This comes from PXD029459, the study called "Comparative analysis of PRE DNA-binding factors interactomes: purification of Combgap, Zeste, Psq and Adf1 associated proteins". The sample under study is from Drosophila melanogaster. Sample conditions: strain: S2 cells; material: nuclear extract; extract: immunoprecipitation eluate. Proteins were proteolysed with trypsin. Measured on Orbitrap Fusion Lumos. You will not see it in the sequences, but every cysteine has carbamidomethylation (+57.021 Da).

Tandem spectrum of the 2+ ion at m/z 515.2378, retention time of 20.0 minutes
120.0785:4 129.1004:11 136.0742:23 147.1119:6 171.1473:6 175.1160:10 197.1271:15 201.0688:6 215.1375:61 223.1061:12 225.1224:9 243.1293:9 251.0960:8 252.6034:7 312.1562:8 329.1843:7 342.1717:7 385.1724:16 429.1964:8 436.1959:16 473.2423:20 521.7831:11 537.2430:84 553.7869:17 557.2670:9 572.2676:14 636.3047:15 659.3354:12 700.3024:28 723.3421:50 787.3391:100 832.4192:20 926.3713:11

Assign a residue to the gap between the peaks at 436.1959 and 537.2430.
They sit 101.0471 apart, and that matches threonine (T) (residue mass 101.0477).

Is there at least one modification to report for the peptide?
Yes, it has oxidation on M6.

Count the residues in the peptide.
Peptide length = 8 residues.

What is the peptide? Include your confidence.
1. ELSYTM(ox)NR: 99%

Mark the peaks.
{"175.12": "y(1)", "436.20": "y(3)", "537.24": "y(4)", "700.30": "y(5)", "787.34": "y(6)", "243.13": "b(2)", "473.24": "y(4)-64", "636.30": "y(5)-64", "723.34": "y(6)-64", "385.17": "y(6)-18^2", "225.12": "b(2)-18", "312.16": "b(3)-18", "215.14": "a(2)", "136.07": "imm Y"}

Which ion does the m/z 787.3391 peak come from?
Identity of m/z 787.3391: y(6) - the last 6 residues (SYTMNR), charge 1+.

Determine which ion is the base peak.
That's y(6) at m/z 787.3391, in other words the last 6 residues (SYTMNR), charge 1+.

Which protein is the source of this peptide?
Protein farnesyltransferase/geranylgeranyltransferase type-1 subunit alpha (Fnta, Q9VR31), residues 210 to 217.

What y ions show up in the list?
y1, y3, y4, y5 and y6.